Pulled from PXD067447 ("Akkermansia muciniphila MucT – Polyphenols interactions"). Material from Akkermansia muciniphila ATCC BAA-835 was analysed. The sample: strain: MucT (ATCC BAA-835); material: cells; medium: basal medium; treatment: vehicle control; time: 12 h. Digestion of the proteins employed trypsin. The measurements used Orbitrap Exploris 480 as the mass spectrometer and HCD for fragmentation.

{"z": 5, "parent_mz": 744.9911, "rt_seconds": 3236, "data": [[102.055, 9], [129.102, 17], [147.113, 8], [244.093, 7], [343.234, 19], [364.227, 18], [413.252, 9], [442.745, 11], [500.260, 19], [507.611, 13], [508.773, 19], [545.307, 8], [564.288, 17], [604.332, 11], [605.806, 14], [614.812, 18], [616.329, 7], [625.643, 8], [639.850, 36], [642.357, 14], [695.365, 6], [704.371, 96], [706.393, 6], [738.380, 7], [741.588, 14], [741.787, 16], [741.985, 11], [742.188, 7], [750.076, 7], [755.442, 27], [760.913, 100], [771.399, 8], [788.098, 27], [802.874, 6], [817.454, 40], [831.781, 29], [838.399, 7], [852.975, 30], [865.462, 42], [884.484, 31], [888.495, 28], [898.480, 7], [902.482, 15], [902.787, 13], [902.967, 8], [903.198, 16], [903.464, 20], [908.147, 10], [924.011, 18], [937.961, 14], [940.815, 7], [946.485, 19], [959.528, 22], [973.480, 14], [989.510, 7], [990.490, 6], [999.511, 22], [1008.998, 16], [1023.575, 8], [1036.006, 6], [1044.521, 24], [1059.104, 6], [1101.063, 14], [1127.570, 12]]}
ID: LGVRESLEDQTMNMAKAAAALIEANIRHASGEPVK, 99%
Mods: none
Monoisotopic mass: 3719.9087 Da
Precursor error: +2.8 ppm
Matched intensity: 87%
Bond coverage: 22 of 34
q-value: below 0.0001
Source protein: L-fucose isomerase (fucI, B2UN39)
Protein positions: 19-53
Taxon: Akkermansia muciniphila
Neutral mass: 3719.919 Da
Residues the ladder does not order: L1-S6, N25-A29, S30-E32, P33-V34
Fragment ions:
147.113  y1
343.234  y3
616.329  y6
604.332  y11(2+)
639.850  y12(2+)
704.371  y13(2+)
760.913  y14(2+)
507.611  y14(3+)
817.454  y15(2+)
545.307  y15(3+)
852.975  y16(2+)
888.495  y17(2+)
924.011  y18(2+)
959.528  y19(2+)
1023.575  y20(2+)
1059.104  y21(2+)
706.393  y21(3+)
750.076  y22(3+)
788.098  y23(3+)
831.781  y24(3+)
865.462  y25(3+)
908.147  y26(3+)
946.485  y27(3+)
989.510  y28(3+)
642.357  b6
755.442  b7
884.484  b8
442.745  b8(2+)
999.511  b9
500.260  b9(2+)
1127.570  b10
564.288  b10(2+)
614.812  b11(2+)
802.874  b14(2+)
838.399  b15(2+)
937.961  b17(2+)
625.643  b17(3+)
973.480  b18(2+)
1008.998  b19(2+)
1044.521  b20(2+)
1101.063  b21(2+)
129.102  y1-H2O
695.365  y13-H2O(2+)
605.806  b11-H2O(2+)
1036.006  b20-NH3(2+)
741.588  parent-NH3(5+)
244.093  int(DQ)
102.055  imm E
741.787  parent-NH3(5+) isotope
741.985  parent-NH3(5+) 2nd isotope
742.188  parent-NH3(5+) 3rd isotope